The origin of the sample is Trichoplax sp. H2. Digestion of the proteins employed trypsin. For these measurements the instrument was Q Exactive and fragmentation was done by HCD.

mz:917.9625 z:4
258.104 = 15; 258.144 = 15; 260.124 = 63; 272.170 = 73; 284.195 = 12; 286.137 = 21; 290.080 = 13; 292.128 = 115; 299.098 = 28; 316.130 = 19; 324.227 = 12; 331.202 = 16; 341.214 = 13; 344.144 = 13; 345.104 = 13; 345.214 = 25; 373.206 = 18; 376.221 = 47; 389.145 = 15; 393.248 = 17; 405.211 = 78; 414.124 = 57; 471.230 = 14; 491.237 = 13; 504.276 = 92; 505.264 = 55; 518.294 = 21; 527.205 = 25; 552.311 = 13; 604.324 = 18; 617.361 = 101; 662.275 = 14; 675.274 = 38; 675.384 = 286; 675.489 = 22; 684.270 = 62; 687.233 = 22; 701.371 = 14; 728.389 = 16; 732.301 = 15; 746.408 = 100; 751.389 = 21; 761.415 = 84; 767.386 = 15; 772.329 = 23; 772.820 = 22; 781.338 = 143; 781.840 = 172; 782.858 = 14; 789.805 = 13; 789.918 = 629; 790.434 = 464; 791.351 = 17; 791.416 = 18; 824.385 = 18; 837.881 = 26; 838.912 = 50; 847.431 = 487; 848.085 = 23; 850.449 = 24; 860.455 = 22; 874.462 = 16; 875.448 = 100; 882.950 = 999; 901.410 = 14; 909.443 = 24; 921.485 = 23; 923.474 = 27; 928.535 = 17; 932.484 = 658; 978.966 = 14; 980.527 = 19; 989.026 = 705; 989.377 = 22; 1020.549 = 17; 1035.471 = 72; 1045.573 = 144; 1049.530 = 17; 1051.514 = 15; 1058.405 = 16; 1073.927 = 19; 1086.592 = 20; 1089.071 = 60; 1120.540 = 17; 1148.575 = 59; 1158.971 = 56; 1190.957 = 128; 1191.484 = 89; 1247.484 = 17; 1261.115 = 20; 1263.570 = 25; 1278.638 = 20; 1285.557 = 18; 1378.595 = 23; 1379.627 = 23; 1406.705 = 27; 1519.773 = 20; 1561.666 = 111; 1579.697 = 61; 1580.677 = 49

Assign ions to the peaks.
[(272.17, "y2 +PR"), (552.31, "y10^2+"), (675.38, "y12^2+ +FV"), (761.42, "y14^2+ +GD"), (789.92, "y15^2+ +G"), (847.43, "y16^2+ +D"), (882.95, "y17^2+ +A"), (932.48, "y18^2+ +V"), (989.03, "y19^2+ +L"), (1045.57, "y20^2+ +I"), (1089.07, "y21^2+ +S"), (1261.12, "y24^2+ +DDN"), (376.22, "b3 +VLY"), (504.28, "b4 +Q"), (617.36, "b5 +L"), (746.41, "b6 +E"), (875.45, "b7 +E"), (1035.47, "b8 +C[+57.0215]"), (1148.58, "b9 +L"), (1263.57, "b10 +D"), (1378.60, "b11 +D"), (1579.70, "b13 +NS"), (928.54, "y8-NH3"), (1086.59, "y10-NH3"), (838.91, "y16-NH3^2+"), (923.47, "y18-H2O^2+"), (980.53, "y19-NH3^2+"), (728.39, "b6-H2O"), (1561.67, "b13-H2O"), (258.14, "int. VGT"), (284.20, "int. LVA"), (286.14, "int. VAD"), (290.08, "int. EC[+57.0215]"), (292.13, "int. YQ"), (344.14, "int. LDD"), (345.10, "int. DDN"), (389.15, "int. C[+57.0215]LD"), (405.21, "int. LYQ"), (518.29, "int. LYQL")]

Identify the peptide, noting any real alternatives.
VLYQLEEC[+57.0215]LDDNSILVADGGDFVGTAAYVLRPR
Probability correct: 99%
Not ruled out: none

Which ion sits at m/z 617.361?
The peak at m/z 617.361 is b5: the first 5 residues (VLYQL), charge 1+.

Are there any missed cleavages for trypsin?
No missed sites.

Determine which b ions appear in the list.
b3, b4, b5, b6, b7, b8, b9, b10, b11 and b13.